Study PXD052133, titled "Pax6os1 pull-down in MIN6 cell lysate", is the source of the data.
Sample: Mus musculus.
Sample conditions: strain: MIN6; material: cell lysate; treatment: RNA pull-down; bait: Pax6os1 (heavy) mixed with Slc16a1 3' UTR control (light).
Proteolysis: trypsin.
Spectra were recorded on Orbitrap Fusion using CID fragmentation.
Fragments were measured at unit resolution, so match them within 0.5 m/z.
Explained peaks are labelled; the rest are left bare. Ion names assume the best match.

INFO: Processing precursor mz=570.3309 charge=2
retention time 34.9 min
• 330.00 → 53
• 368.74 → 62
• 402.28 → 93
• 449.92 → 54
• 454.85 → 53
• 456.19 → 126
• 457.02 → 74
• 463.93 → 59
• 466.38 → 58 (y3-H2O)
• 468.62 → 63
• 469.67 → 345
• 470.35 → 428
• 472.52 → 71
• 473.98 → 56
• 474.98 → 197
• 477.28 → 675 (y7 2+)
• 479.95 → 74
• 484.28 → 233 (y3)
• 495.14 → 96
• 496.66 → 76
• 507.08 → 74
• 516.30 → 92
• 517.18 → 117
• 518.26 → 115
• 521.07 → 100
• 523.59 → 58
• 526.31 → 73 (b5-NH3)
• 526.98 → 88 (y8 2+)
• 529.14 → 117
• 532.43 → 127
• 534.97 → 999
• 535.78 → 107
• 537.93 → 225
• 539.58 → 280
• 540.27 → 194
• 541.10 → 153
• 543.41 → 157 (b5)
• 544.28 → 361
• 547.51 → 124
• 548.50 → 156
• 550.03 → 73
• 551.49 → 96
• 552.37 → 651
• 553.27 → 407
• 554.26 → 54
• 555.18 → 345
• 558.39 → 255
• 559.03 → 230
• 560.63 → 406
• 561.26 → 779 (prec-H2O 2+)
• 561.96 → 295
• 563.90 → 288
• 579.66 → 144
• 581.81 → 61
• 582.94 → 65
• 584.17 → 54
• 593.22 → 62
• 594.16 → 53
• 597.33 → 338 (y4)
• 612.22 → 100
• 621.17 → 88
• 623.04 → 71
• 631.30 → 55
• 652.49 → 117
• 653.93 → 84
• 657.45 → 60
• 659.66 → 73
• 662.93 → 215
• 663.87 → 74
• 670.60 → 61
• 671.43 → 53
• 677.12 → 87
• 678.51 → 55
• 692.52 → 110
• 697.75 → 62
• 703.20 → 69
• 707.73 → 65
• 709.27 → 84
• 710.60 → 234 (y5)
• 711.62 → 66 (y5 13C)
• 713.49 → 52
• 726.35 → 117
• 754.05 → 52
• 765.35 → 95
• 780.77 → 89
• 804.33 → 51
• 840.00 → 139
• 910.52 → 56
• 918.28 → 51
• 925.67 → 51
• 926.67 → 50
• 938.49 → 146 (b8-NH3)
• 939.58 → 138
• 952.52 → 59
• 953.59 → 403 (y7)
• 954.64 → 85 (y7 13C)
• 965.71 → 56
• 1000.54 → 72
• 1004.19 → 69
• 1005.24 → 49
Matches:
#1 SVNELIYK(+8.01)R(+10.01) - 0.99
PTMs: a heavy SILAC label on K8 and a heavy SILAC label on R9
Chemical formula: C38[13C]12H84N8[15N]6O15
Theoretical neutral mass: 1138.6465 Da
Mass error: +0.6 ppm
Explained intensity: 22%
From protein: Large ribosomal subunit protein uL30 (Rpl7, P14148)
Protein positions: 171-179
Organism: Mus musculus
Neutral mass: 1138.647 Da